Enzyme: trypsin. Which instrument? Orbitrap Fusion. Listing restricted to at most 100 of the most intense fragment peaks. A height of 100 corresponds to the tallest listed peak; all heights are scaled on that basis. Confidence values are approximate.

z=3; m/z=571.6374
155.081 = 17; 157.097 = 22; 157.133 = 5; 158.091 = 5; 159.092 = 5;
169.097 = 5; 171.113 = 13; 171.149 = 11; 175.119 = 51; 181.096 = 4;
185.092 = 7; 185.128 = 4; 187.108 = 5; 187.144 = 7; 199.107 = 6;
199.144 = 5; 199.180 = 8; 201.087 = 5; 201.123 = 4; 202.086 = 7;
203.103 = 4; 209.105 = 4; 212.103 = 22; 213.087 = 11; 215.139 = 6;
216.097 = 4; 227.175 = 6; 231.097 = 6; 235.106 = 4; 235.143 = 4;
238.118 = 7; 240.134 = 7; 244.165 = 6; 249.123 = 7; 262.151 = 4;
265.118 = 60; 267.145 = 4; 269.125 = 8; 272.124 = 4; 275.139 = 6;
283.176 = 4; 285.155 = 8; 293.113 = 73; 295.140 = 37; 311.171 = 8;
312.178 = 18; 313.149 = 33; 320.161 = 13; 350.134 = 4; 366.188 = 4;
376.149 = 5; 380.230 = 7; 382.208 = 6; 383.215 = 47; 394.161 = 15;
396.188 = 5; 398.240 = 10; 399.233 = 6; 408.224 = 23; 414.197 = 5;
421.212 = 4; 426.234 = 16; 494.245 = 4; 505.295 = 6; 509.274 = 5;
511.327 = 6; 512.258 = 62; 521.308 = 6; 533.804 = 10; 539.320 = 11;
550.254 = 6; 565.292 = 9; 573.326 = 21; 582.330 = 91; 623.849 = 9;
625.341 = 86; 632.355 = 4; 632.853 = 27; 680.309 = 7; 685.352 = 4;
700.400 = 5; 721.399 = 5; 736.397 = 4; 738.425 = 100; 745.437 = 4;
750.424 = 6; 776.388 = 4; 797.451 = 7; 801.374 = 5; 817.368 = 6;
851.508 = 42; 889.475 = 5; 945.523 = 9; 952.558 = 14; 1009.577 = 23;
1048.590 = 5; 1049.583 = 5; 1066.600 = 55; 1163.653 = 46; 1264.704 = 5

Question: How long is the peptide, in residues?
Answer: 16 residues in total.

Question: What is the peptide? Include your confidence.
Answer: GVYETPGGTILLEAHR (99%)

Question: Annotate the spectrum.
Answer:
* 738.425 = y6
* 582.330 = y11^2
* 625.341 = y5
* 293.113 = internal-YE
* 512.258 = y4
* 265.118 = internal-YE-CO
* 1066.600 = y10
* 175.119 = y1
* 383.215 = y3
* 1163.653 = y11
* 851.508 = y7
* 313.149 = internal-TPGG
* 632.853 = y12^2
* 1009.577 = y9
* 212.103 = internal-PGG
* 157.097 = b2
* 573.326 = y11-H2O^2
* 312.178 = y2
* 155.081 = internal-PG
* 426.234 = internal-PGGTI
* 394.161 = internal-YET
* 952.558 = y8
* 171.113 = internal-TP-CO
* 320.161 = b3
* 213.087 = internal-ET-H2O
* 539.320 = internal-PGGTIL
* 533.804 = y10^2
* 623.849 = y12-H2O^2
* 199.180 = internal-IL-CO
* 187.144 = internal-TI-CO
* 199.107 = internal-TP
* 231.097 = internal-ET
* 550.254 = b5
* 215.139 = internal-TI
* 505.295 = y9^2
* 227.175 = internal-IL
* 376.149 = internal-YET-H2O
* 1049.583 = y10-NH3
* 1048.590 = y10-H2O
* 201.087 = internal-EA
* 721.399 = y6-NH3
* 1264.704 = y12
* 158.091 = y1-NH3
* 203.103 = internal-ET-CO
* 494.245 = y4-H2O
* 216.097 = internal-GGT
* 366.188 = y3-NH3
* 181.096 = internal-TP-H2O
* 209.105 = internal-AH

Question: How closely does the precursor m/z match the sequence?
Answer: Calc. m/z 571.6371, error +0.6 ppm.

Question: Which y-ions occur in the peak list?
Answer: y1, y2, y3, y4, y5, y6, y7, y8, y9, y10, y11 and y12.